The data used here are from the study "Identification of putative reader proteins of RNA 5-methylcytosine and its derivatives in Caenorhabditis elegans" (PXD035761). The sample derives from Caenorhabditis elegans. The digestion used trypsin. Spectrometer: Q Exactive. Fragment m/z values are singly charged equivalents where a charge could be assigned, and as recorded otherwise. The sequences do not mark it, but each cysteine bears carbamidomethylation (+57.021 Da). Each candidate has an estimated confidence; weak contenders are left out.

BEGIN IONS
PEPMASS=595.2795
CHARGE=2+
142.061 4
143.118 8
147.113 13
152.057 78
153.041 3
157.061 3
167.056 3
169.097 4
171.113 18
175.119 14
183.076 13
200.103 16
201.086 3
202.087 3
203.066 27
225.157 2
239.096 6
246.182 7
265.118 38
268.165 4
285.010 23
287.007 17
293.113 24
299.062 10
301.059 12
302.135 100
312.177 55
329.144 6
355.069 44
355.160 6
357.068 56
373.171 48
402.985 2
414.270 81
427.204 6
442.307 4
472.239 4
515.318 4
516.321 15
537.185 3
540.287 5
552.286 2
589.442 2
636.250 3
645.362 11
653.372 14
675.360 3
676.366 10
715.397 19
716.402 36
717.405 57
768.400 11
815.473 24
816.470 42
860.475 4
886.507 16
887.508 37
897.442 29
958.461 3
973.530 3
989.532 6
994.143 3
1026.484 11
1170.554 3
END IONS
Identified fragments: 175.119: y1, 265.118: a2, 293.113: b2, 312.177: y2, 427.204: y3, 537.185: b4, 540.287: y4, 653.372: y5, 768.400: y6, 897.442: y7, 1026.484: y8
Best match: YEEDLIDHR, very strong
Elemental formula: C51H76N14O19
Explained intensity: 18%
Backbone bonds with an ion: 8 of 8
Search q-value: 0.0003
From protein: Sorting nexin lst-4 (lst-4, Q8I4E2)
Protein positions: 297-305